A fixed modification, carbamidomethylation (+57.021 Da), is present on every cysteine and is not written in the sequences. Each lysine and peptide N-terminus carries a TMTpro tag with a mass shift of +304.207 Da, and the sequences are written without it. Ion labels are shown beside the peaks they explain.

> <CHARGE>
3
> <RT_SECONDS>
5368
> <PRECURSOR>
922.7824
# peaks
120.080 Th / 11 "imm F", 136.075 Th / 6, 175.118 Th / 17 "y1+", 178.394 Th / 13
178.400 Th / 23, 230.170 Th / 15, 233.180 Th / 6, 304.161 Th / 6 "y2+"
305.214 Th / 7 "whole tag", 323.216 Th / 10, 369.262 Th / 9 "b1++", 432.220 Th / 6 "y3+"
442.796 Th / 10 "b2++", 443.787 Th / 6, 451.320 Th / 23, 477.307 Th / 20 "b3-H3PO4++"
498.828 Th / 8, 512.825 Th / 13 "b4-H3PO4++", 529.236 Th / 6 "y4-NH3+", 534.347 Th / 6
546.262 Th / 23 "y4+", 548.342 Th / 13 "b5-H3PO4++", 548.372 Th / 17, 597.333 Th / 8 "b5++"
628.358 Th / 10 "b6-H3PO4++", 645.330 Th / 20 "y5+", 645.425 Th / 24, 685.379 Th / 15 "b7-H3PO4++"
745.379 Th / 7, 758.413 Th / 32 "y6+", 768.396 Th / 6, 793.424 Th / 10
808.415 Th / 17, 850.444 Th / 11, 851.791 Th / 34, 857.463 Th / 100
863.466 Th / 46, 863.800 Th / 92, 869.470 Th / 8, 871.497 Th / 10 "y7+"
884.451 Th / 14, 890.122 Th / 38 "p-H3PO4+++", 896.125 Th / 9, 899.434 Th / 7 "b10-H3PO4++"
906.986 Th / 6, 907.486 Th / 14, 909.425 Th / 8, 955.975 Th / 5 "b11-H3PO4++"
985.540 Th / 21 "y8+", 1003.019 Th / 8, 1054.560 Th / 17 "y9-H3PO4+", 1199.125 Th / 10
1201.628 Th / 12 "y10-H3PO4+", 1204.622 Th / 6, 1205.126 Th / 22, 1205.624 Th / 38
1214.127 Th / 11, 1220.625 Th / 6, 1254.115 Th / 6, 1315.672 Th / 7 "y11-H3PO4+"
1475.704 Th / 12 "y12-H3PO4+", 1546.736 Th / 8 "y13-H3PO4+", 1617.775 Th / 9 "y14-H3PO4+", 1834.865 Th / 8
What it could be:
- KFS(+79.97)AACNFS(+79.97)NILVNQER	0.99
PTMs: phosphorylation on S3 and phosphorylation on S9
Molecular formula: C102[13C]14H188N28[15N]4O39P2S
Theoretical neutral mass: 2765.3258 Da
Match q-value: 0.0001
Protein match: Endonuclease/exonuclease/phosphatase family domain-containing protein 1 (EEPD1, Q7L9B9)
Protein positions: 23-39
Protein's organism: Homo sapiens
Residues the ladder does not order: S3-A5, C6-S9

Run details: The sample derives from Homo sapiens. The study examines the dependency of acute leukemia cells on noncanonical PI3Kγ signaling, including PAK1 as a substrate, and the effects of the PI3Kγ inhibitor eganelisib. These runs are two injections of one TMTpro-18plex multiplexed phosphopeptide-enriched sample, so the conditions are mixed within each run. The proteins were cleaved with trypsin. Acquired on Orbitrap Fusion Lumos with HCD.